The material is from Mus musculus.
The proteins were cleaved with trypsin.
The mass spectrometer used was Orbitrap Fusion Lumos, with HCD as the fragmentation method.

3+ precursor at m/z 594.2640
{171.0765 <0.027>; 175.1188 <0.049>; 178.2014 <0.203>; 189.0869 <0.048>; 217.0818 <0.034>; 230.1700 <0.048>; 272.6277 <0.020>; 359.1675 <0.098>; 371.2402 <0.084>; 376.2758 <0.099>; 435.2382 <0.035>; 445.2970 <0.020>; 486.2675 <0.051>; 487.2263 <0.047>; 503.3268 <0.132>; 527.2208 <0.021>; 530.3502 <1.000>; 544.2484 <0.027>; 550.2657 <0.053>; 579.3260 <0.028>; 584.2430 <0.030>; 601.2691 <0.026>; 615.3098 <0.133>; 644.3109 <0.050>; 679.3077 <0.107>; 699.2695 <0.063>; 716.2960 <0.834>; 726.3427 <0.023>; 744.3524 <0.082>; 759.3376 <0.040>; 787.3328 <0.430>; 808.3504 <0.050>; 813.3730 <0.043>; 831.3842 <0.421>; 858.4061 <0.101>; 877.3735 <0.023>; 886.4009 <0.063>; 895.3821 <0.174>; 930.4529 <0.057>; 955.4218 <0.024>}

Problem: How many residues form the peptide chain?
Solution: The peptide is 16 residues long.

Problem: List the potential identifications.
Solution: RSDQGGDAVSEEDM(ox)LR (confident, 99%)

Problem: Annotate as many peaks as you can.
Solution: 175.1188 [y1], 435.2382 [y3], 550.2657 [y4], 679.3077 [y5], 808.3504 [y6], 895.3821 [y7], 359.1675 [b3], 487.2263 [b4], 544.2484 [b5], 272.6277 [b5++], 601.2691 [b6], 716.2960 [b7], 787.3328 [b8], 886.4009 [b9], 371.2402 [y3-CH4SO], 486.2675 [y4-CH4SO], 615.3098 [y5-CH4SO], 744.3524 [y6-CH4SO], 831.3842 [y7-CH4SO], 877.3735 [y7-H2O], 930.4529 [y8-CH4SO], 527.2208 [b5-NH3], 584.2430 [b6-NH3], 699.2695 [b7-NH3], 955.4218 [b10-H2O], 759.3376 [a8], 858.4061 [a9], 189.0869 [internal SE-CO], 217.0818 [internal SE]

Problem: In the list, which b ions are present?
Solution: b3, b4, b5, b6, b7, b8 and b9.

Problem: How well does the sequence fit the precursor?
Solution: The calculated value is m/z 594.2637, and the resulting error is +0.5 ppm.

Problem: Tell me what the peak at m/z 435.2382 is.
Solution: m/z 435.2382 represents y3, namely the last 3 residues (MLR), charge 1+.

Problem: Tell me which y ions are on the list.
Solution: y1, y3, y4, y5, y6 and y7.